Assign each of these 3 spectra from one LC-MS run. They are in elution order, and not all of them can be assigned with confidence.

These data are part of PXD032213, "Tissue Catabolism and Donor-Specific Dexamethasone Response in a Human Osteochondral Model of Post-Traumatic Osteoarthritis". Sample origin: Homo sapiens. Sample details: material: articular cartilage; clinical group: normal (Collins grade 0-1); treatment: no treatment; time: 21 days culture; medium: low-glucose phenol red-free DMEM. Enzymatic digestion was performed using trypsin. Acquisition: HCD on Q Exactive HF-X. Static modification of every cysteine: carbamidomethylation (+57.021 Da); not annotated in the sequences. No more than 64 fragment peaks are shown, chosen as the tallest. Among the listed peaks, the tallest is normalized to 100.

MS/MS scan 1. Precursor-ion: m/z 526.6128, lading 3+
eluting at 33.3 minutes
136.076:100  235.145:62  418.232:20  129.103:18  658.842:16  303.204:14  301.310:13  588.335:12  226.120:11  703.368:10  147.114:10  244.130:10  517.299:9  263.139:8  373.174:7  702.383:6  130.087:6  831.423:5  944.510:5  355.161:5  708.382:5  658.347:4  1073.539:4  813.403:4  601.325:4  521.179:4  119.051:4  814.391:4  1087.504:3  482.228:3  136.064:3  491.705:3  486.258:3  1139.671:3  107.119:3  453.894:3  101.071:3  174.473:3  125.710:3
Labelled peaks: y1 = 147.114 | y3 = 303.204 | y4 = 418.232 | y5 = 517.299 | y6 = 588.335 | y7 = 703.368 | y8 = 831.423 | y9 = 944.510 | y10 = 1073.539 | y11++ = 601.325 | y12++ = 658.347 | b2 = 263.139 | y1-H2O = 129.103 | y1-NH3 = 130.087 | y8-NH3 = 814.391 | a2 = 235.145 | imm. Q = 101.071 | imm. Y = 136.076
Peptide: YVNKEIQN[+0.9840]AVN[+0.9840]GVK
ID confidence: medium
Alternative assignments: YVNKEIQ[+0.9840]NAVN[+0.9840]GVK [very low]
The peaks do not settle the modification site.
Species: Homo sapiens

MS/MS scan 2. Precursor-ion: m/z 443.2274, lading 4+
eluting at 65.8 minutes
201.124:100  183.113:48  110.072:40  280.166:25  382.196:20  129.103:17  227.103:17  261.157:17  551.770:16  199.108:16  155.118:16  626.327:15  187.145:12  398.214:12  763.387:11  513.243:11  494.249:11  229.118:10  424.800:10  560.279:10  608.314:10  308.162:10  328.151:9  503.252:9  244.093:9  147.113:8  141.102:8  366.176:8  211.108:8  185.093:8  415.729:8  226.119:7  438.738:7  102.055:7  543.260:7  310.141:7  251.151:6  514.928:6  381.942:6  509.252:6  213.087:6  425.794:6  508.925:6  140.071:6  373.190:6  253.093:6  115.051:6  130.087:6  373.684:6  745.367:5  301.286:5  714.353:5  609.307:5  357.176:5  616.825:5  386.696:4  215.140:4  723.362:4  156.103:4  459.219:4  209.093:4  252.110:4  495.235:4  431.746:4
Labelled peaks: y1 = 147.113 | y2 = 261.157 | y3 = 398.214 | y4 = 513.243 | y5 = 626.327 | y6 = 763.387 | y6++ = 382.196 | y7++ = 438.738 | y8++ = 503.252 | y9++ = 560.279 | y10++ = 616.825 | b2 = 229.118 | y1-H2O = 129.103 | y1-NH3 = 130.087 | y4-H2O = 495.235 | y5-H2O = 608.314 | y5-NH3 = 609.307 | y6-H2O = 745.367 | y6-H2O++ = 373.190 | y6-NH3++ = 373.684 | y8-H2O++ = 494.249 | y9-NH3++ = 551.770 | y12-NH3++ = 714.353 | b2-H2O = 211.108 | b3-H2O = 308.162 | a2 = 201.124 | int ET[-18.0106]-CO = 185.093 | int PE-CO = 199.108 | int PE-H2O = 209.093 | int ET[-18.0106] = 213.087 | int PE = 227.103 | int NE = 244.093 | int LH = 251.151 | int HN = 252.110 | int DH = 253.093 | int PET[-18.0106] = 310.141 | int LNE = 357.176 | int HLD = 366.176 | imm. E = 102.055 | imm. H = 110.072
Peptide: DLPET[-18.0106]LNELHLDHNK
ID confidence: low
Alternative assignments: D[-18.0106]LPETLNELHLDHNK [very low]; DLPE[-18.0106]TLNELHLDHNK [very low]
The peaks do not settle the modification site.
Species: Homo sapiens

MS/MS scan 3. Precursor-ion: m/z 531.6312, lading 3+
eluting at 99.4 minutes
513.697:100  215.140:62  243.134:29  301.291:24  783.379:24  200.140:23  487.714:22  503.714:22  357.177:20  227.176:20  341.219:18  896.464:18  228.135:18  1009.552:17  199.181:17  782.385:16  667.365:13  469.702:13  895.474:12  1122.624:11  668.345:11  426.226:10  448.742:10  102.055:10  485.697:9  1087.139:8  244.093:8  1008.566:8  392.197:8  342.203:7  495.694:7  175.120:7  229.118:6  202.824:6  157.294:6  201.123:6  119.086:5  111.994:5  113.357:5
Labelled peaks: y1 = 175.120 | y3 = 426.226 | y5 = 668.345 | y6 = 783.379 | y6++ = 392.197 | y7 = 896.464 | y7++ = 448.742 | y8 = 1009.552 | y9 = 1122.624 | b2 = 243.134 | b3 = 357.177 | a2 = 215.140 | int NLL = 341.219 | int LLD = 342.203 | imm. E = 102.055
Peptide: LENLLLLDLQ[+0.9840]HNR isolated at M+1
ID confidence: low
Alternative assignments: LEN[+0.9840]LLLLDLQ[+0.9840]HNR [very low]
The extra dalton could be deamidation or an isotope peak.